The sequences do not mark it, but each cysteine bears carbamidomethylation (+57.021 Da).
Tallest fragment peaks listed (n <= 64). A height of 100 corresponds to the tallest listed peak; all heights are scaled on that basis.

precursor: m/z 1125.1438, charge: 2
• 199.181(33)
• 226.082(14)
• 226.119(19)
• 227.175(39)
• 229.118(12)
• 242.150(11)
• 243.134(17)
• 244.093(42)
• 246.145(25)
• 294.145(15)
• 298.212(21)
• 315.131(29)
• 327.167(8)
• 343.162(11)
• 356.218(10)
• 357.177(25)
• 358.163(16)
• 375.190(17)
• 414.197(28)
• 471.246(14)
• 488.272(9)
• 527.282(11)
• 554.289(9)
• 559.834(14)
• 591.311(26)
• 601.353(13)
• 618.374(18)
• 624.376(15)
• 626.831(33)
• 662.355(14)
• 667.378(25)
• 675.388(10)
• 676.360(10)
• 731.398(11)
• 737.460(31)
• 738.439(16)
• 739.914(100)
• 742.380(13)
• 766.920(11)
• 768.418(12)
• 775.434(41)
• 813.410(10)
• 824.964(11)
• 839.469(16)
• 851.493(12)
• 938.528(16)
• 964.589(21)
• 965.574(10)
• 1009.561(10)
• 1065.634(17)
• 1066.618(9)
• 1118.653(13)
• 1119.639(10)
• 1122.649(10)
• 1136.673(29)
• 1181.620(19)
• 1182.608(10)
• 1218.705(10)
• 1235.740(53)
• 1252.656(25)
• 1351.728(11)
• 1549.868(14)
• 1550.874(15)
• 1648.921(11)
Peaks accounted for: y2+ (246.15); y3+ (375.19); y4+ (488.27); y5+ (601.35); b2+ (227.18); b3+ (298.21); b6+ (624.38); b7+ (737.46); b8+ (851.49); b9+ (964.59); b10+ (1065.63); b11+ (1136.67); b12+ (1235.74); b15+ (1549.87); b16+ (1648.92); y2-NH3+ (229.12); y3-H2O+ (357.18); y3-NH3+ (358.16); y4-NH3+ (471.25); b11-H2O+ (1118.65); b11-NH3+ (1119.64); b12-NH3+ (1218.71); a2+ (199.18); internal NEA (315.13); internal PQT (327.17); internal VNE (343.16); internal LIE (356.22); internal AVNE (414.20); internal PQTLNL (667.38); b15+ isotope (1550.87)
Best candidate: LIAPQTLNLTAVNEAVLIENL
Confidence in the match: firm, 99%
Mods: none | Chemical formula: C101H173N25O32 | Calculated mass: 2248.2678 Da | Precursor mass error: +2.3 ppm | Explained intensity: 49% | Cleavages seen: 14 of 20 | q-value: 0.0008 | Source protein: Mismatch repair endonuclease PMS2 (PMS2, P54278) | Neutral mass: 2248.273 Da

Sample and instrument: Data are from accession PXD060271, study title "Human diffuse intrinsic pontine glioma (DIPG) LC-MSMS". This one is from Homo sapiens. Sample conditions: material: cells; extract: anti-Flag immunoprecipitation. Cleavage enzyme: trypsin. Note that the data were acquired on Q Exactive HF with HCD fragmentation.